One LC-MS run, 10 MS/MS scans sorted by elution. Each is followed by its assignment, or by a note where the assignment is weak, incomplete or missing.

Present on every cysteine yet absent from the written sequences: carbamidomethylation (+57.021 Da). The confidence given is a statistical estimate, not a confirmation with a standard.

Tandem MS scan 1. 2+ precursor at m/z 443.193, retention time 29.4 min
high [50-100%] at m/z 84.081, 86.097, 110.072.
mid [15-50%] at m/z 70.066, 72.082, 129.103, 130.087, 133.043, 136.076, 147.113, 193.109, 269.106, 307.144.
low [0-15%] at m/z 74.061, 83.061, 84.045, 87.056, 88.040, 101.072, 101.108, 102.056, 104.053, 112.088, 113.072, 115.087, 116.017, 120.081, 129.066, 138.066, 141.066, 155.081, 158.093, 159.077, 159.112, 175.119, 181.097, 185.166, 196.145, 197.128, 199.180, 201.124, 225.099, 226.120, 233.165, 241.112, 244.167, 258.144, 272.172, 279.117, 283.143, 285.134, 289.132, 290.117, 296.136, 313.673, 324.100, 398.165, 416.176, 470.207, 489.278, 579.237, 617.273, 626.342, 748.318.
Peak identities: 147.113 y1 +K, 307.144 y2 +C, 470.207 y3 +Y, 617.273 y4 +F, 748.318 y5 +M, 269.106 b2 +HM, 416.176 b3 +F, 579.237 b4 +Y, 129.103 y1-H2O, 130.087 y1-NH3, 289.132 y2-H2O, 290.117 y2-NH3, 398.165 b3-H2O, 241.112 a2, 84.081 K-NH3 immonium, 101.108 K immonium, 104.053 M immonium, 110.072 H immonium, 120.081 F immonium, 133.043 C(cam) immonium, 136.076 Y immonium
Peptide call: HMFYCK
Conf.: very high, 98%
Chemical formula: C40H56N10O9S2; Organism: Homo sapiens; Neutral mass: 884.371 Da

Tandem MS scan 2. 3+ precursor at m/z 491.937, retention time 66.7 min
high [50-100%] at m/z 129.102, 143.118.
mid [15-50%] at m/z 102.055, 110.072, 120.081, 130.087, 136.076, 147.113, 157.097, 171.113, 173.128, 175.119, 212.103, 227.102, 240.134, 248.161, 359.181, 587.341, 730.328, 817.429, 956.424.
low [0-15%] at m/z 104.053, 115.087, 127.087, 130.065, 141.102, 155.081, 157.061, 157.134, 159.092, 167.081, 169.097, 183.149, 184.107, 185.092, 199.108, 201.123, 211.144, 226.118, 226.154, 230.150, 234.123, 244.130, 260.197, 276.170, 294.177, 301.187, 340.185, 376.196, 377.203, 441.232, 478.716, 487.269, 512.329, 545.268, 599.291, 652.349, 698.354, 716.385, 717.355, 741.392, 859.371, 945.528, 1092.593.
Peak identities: 147.113 y1 +K, 248.161 y2 +T, 377.203 y3 +E, 587.341 y5 +PI, 294.177 y5++, 716.385 y6 +E, 817.429 y7 +T, 945.528 y8 +K, 1092.593 y9 +F, 652.349 y11++ +PN, 171.113 b2 +VA, 129.102 y1-H2O, 130.087 y1-NH3, 230.150 y2-H2O, 741.392 b7-NH3, 143.118 a2, 340.185 internal-EPI, 441.232 internal-TEPI, 487.269 internal-PNFK, 717.355 internal-PNFKTE, 102.055 E immonium, 120.081 F immonium
Peptide call: VAPNFKTEPIETK
Conf.: very high, 99%
Chemical formula: C67H108N16O21; Organism: Homo sapiens; Neutral mass: 1472.789 Da

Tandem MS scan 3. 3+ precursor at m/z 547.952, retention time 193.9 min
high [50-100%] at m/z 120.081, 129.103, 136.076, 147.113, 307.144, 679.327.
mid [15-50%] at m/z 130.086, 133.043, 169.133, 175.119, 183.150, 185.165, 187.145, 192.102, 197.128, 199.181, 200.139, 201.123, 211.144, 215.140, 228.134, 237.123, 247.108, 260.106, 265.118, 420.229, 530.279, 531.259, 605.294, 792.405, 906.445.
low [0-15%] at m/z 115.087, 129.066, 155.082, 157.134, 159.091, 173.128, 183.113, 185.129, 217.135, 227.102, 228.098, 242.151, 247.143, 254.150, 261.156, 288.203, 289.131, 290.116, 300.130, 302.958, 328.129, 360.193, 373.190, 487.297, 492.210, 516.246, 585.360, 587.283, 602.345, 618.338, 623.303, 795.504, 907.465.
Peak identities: 147.113 y1 +K, 307.144 y2 +C, 420.229 y3 +I, 679.327 y5 +MQ, 792.405 y6 +L, 906.445 y7 +N, 265.118 b2 +YT, 623.303 b6, 129.103 y1-H2O, 130.086 y1-NH3, 289.131 y2-H2O, 290.116 y2-NH3, 530.279 y4-H2O, 531.259 y4-NH3, 247.108 b2-H2O, 360.193 b3-H2O, 605.294 b6-H2O, 237.123 a2, 157.134 internal-AL-CO, 173.128 internal-IS-CO, 183.113 internal-IS-H2O, 185.129 internal-AL, 187.145 internal-TI-CO, 197.128 internal-TI-H2O, 200.139 internal-LN-CO, 201.123 internal-IS, 215.140 internal-TI, 228.134 internal-LN, 242.151 internal-QI, 260.106 internal-MQ, 373.190 internal-LMQ, 133.043 C(cam) immonium, 136.076 Y immonium
Peptide call: YTISSALNLMQICK
Conf.: very high, 99%
Chemical formula: C71H120N18O22S2; Organism: Homo sapiens; Neutral mass: 1640.834 Da

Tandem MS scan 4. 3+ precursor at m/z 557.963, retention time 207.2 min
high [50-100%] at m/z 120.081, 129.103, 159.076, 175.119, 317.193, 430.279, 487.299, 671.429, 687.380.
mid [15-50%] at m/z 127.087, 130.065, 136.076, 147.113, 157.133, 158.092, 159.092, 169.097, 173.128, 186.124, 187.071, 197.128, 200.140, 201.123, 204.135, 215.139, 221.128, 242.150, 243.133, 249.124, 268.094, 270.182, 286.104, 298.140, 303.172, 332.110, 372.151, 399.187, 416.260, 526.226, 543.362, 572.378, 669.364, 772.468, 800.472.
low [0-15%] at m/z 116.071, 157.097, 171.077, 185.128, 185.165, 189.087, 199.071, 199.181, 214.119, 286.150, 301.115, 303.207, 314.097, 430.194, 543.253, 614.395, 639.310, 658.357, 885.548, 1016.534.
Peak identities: 175.119 y1 +R, 303.172 y2 +Q, 416.260 y3 +L, 487.299 y4 +A, 687.380 y6 +EA, 800.472 y7 +L, 1016.534 y9 +SE, 187.071 b2 +DA, 301.115 b3 +N, 372.151 b4 +A, 543.253 b5 +K(carb), 158.092 y1-NH3, 286.150 y2-NH3, 669.364 y6-H2O, 526.226 b5-NH3, 639.310 b6-NH3, 159.076 a2
Peptide call: DANAK(carb)LSELEAALQR
Conf.: low, 55%
Close rivals: (carb)-DANAKLSELEAALQR (low, 45%)
The peaks do not settle the modification site.
Organism: Homo sapiens; Neutral mass: 1670.867 Da

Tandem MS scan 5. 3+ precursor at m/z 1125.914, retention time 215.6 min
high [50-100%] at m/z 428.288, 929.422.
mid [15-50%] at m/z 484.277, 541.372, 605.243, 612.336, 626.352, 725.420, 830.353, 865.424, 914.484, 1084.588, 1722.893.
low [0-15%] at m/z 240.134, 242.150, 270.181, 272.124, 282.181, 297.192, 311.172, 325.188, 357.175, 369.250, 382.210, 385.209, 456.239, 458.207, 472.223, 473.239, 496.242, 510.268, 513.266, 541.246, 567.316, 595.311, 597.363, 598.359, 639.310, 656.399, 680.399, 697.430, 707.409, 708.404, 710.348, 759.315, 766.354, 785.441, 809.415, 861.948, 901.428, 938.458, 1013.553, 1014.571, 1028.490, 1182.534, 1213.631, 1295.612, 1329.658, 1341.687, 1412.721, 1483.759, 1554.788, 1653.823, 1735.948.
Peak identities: 428.288 y4, 541.372 y5 +I, 656.399 y6 +D, 785.441 y7 +E, 914.484 y8 +E, 1013.553 y9 +V, 1084.588 y10 +A, 1213.631 y11 +E, 1341.687 y12 +Q, 1412.721 y13 +A, 1483.759 y14 +A, 1722.893 y17 +PAA, 861.948 y17++, 1653.823 b17, 240.134 internal-PAA, 270.181 internal-VGL, 272.124 internal-DVG, 282.181 internal-PIA, 311.172 internal-PAAA, 325.188 internal-GAVP, 369.250 internal-VGLV, 382.210 internal-PAAAA, 385.209 internal-DVGL, 510.268 internal-PAAAAQ
Peptide call: (ac)-IQDVGLVPMGGVMSGAVPAAAAQEAVEEDIPIAK
Conf.: high, 90%
Chemical formula: C147H243N37O49S2; Organism: Homo sapiens; Neutral mass: 3374.720 Da

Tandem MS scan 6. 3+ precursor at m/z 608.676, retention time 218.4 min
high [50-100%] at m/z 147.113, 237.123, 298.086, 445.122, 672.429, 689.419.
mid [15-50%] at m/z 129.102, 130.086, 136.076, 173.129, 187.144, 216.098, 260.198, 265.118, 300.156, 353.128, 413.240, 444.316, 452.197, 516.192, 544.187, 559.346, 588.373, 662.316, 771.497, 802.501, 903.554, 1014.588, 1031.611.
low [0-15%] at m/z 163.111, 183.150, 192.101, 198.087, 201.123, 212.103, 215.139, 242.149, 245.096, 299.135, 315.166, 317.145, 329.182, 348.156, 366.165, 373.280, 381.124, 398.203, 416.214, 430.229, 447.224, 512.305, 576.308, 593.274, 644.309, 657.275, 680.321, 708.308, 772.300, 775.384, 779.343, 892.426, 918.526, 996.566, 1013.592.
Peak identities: 147.113 y1 +K, 260.198 y2 +L, 373.280 y3 +L, 187.144 y3++, 588.373 y5 +SQ, 689.419 y6 +T, 802.501 y7 +L, 903.554 y8 +T, 1031.611 y9 +Q, 265.118 b2 +TY, 366.165 b3 +T, 680.321 b6 +VNT, 129.102 y1-H2O, 130.086 y1-NH3, 1013.592 y9-H2O, 1014.588 y9-NH3, 348.156 b3-H2O, 447.224 b4-H2O, 662.316 b6-H2O, 237.123 a2, 173.129 internal-TV-CO, 198.087 internal-NT-H2O, 201.123 internal-TV, 215.139 internal-TL, 216.098 internal-NT, 242.149 internal-LQ, 299.135 internal-TSQ-H2O, 315.166 internal-TVN, 317.145 internal-TSQ, 329.182 internal-NTL, 416.214 internal-TVNT, 430.229 internal-LTSQ, 136.076 Y immonium
Peptide call: TYTVNTLQTLTSQLLK
Conf.: very high, 99%
Chemical formula: C81H138N20O27; Organism: Homo sapiens; Neutral mass: 1823.006 Da

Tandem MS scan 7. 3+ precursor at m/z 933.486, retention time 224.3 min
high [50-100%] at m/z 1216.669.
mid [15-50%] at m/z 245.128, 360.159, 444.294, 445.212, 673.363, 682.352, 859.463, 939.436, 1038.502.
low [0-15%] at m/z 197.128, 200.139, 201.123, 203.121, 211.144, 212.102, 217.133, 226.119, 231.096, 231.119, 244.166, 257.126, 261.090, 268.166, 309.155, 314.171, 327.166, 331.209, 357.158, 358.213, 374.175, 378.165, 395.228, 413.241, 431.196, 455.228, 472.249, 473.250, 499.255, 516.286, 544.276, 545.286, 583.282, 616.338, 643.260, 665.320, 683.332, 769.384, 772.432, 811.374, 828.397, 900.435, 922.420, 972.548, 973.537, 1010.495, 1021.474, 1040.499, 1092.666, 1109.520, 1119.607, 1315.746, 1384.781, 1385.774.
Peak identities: 331.209 y3 +GVR, 444.294 y4 +I, 616.338 y6 +GD, 673.363 y7 +G, 772.432 y8 +V, 859.463 y9 +S, 972.548 y10 +L, 1119.607 y11 +F, 1216.669 y12 +P, 1315.746 y13 +V, 231.119 b2 +VM, 360.159 b3 +E, 473.250 b4 +L, 544.276 b5 +A, 769.384 b8 +PAG, 900.435 b9 +M, 455.228 b4-H2O, 203.121 a2, 516.286 a5, 197.128 internal-VP, 201.123 internal-LS, 217.133 internal-PF-CO, 226.119 internal-PAG, 245.128 internal-PF, 257.126 internal-QQ, 261.090 internal-ME, 309.155 internal-PTQ-H2O, 314.171 internal-ELA, 327.166 internal-PTQ, 357.158 internal-PAGM, 358.213 internal-PFL, 374.175 internal-MEL, 445.212 internal-MELA, 583.282 internal-PTQQQ, 682.352 internal-PTQQQV
Peptide call: VMELAPAGMPTQQQVPFLSVGGDIGVR selected as M+1
Conf.: high, 90%
Chemical formula: C123H201N33O37S2; Organism: Homo sapiens; Neutral mass: 2797.436 Da (M+1 peak)

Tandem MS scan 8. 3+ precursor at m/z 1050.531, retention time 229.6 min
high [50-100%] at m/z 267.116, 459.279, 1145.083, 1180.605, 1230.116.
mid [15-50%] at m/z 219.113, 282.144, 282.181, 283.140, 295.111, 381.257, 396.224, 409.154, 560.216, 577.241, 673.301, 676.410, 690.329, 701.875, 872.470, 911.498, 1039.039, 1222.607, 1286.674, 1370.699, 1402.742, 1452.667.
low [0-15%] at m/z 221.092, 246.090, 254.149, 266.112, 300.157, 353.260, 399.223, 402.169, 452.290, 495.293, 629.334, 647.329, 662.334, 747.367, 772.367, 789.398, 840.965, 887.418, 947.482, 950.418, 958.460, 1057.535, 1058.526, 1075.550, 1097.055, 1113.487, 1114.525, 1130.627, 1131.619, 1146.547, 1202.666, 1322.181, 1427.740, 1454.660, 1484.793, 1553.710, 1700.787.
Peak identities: 459.279 y3 +QRR, 1402.742 y13, 701.875 y13++, 872.470 y16++ +IID, 1039.039 y19++ +AFD, 1145.083 y21++ +PD, 1180.605 y22++ +A, 1286.674 y24++ +IV, 1322.181 y25++ +A, 1427.740 y27++ +NP, 295.111 b2 +YM, 409.154 b3 +N, 577.241 b5 +PA, 690.329 b6 +I, 789.398 b7 +V, 1057.535 y9-NH3, 560.216 b5-NH3, 673.301 b6-NH3, 772.367 b7-NH3, 267.116 a2, 662.334 a6, 219.113 internal-AF, 246.090 internal-MN, 282.181 internal-PAI, 283.140 internal-NPA, 396.224 internal-NPAI, 452.290 internal-PAIVA
Peptide call: YMNPAIVAPDAFDIIDLSAGGQLTTDQRR selected as M+1
Conf.: high, 90%
Chemical formula: C137H218N38O45S; Organism: Homo sapiens; Neutral mass: 3148.571 Da (M+1 peak)

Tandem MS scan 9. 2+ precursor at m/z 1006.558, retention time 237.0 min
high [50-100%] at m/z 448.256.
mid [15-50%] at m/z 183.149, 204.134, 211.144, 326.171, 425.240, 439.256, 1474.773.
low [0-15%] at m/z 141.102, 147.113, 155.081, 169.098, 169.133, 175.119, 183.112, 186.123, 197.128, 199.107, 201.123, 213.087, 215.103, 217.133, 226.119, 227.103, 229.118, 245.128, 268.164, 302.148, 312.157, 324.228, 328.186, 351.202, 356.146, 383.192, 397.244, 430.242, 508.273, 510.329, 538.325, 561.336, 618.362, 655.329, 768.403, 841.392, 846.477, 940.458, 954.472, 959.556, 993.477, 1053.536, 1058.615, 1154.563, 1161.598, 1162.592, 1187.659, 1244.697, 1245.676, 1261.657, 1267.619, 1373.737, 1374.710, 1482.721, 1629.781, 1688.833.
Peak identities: 147.113 y1 +K, 204.134 y2 +G, 351.202 y3 +F, 448.256 y4 +P, 561.336 y5 +L, 618.362 y6 +G, 186.123 y2-H2O, 430.242 y4-H2O, 268.164 internal-GLP, 302.148 internal-PFG, 383.192 internal-PGEV
Peptide call: (ac)-LPGEVTETEVIALGLPFGK
Conf.: high, 90%
Chemical formula: C93H150N20O29; Organism: Homo sapiens; Neutral mass: 2011.101 Da

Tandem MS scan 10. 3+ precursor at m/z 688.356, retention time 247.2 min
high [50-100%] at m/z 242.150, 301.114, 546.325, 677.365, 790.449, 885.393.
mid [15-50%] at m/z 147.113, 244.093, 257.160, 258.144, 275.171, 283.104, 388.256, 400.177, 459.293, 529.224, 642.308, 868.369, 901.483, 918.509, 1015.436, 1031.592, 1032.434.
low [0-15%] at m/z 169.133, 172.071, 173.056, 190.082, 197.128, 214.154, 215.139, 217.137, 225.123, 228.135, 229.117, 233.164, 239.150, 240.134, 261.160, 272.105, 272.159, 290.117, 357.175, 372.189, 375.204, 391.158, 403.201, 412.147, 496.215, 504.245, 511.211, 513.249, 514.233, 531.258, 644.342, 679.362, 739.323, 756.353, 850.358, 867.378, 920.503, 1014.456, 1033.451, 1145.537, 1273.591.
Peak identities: 147.113 y1 +K, 275.171 y2 +Q, 388.256 y3 +I, 459.293 y4 +A, 546.325 y5 +S, 677.365 y6 +M, 790.449 y7 +L, 918.509 y8 +Q, 1031.592 y9 +L, 173.056 b2 +N(deam)G, 301.114 b3 +Q, 529.224 b5 +VE, 642.308 b6 +L, 756.353 b7 +N, 885.393 b8 +E, 1145.537 b10 +FL, 257.160 y2-H2O, 258.144 y2-NH3, 901.483 y8-NH3, 283.104 b3-H2O, 511.211 b5-H2O, 739.323 b7-NH3, 867.378 b8-H2O, 868.369 b8-NH3, 1014.456 b9-H2O, 1015.436 b9-NH3, 214.154 internal-LQ-CO, 228.135 internal-QV, 229.117 internal-VE, 233.164 internal-FL-CO, 242.150 internal-LQ, 244.093 internal-NE, 261.160 internal-FL, 272.105 internal-MSA-H2O, 272.159 internal-SAI, 290.117 internal-MSA, 357.175 internal-QVE, 391.158 internal-NEF, 403.201 internal-LMSA, 504.245 internal-LNEF
Peptide call: N(deam)GQVELNEFLQLMSAIQK
Conf.: high, 95%
Chemical formula: C90H147N23O30S; Organism: Homo sapiens; Neutral mass: 2062.046 Da

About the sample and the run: The sample was prepared from Homo sapiens. Sample details: material: cell line; strain: JHOS4. Enzyme used for proteolysis: trypsin. The experiment used HCD for fragmentation.